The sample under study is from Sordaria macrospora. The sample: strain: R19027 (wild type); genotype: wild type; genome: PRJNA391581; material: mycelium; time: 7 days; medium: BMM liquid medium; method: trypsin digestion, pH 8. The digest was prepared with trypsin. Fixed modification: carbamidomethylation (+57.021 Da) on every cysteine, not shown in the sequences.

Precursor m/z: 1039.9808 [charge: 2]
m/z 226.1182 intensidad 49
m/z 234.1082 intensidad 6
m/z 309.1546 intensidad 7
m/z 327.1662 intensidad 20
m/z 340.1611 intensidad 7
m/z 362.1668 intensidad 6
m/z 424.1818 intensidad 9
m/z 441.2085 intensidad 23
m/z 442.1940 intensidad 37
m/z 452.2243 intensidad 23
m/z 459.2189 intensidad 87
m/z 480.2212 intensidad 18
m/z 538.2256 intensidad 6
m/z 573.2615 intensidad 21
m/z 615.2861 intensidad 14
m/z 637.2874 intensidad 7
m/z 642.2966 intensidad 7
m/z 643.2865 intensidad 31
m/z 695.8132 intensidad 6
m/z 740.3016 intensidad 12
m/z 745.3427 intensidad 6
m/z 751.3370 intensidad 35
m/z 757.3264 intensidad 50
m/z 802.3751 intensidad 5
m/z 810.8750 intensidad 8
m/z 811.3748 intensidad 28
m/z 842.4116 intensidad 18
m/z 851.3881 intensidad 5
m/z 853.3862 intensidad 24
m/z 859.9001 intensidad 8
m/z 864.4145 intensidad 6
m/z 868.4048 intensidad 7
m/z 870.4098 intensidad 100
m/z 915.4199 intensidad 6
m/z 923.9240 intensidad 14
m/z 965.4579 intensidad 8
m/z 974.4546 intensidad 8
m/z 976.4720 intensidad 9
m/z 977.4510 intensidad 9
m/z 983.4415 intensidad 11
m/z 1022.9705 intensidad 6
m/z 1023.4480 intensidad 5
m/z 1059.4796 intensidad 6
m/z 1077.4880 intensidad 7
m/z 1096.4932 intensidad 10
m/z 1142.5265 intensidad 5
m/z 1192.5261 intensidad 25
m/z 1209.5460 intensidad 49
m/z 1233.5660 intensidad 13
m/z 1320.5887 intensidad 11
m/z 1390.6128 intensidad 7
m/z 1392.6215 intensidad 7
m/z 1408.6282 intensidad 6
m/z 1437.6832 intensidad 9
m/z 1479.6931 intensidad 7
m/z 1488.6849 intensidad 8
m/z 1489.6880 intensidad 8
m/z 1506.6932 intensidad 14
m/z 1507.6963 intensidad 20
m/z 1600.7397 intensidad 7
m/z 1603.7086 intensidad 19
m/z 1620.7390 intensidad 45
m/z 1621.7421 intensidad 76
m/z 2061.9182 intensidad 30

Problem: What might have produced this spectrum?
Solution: IDNHYNIPEHSSVNPQTN - near certain, 99%

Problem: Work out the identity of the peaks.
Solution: 870.4098 -> b7, 459.2189 -> y4, 1621.7421 -> b14 iso1, 757.3264 -> b6, 226.1182 -> PQ internal, 1209.5460 -> y11, 1620.7390 -> b14, 442.1940 -> y4-17, 643.2865 -> b5, 1192.5261 -> y11-17, 853.3862 -> b7-17, 441.2085 -> y4-18, 452.2243 -> a4, 573.2615 -> y5, 1507.6963 -> b13 iso1, 327.1662 -> PQT internal, 1603.7086 -> b14-17, 480.2212 -> b4, 842.4116 -> a7, 615.2861 -> a5, 1506.6932 -> b13, 1233.5660 -> b10, 740.3016 -> b6-17, 1320.5887 -> b11, 983.4415 -> y9, 1096.4932 -> b9, 810.8750 -> b14^2, 859.9001 -> y15-18^2, 1489.6880 -> b13-18 iso1, 1488.6849 -> b13-18, 309.1546 -> PQT-18 internal, 1390.6128 -> b12-17, 340.1611 -> NPQ internal, 745.3427 -> b13-17^2, 234.1082 -> y2, 538.2256 -> PEHSS internal, 362.1668 -> y3

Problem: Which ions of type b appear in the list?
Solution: b4, b5, b6, b7, b9, b10, b11, b13 and b14.

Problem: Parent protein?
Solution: Uncharacterized protein (SMACR_05340, A0A8S8ZSR6), residues 132 to 149.

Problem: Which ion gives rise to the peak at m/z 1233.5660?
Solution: The ion b10 gives the peak at m/z 1233.5660; it corresponds to the first 10 residues (IDNHYNIPEH), charge 1+.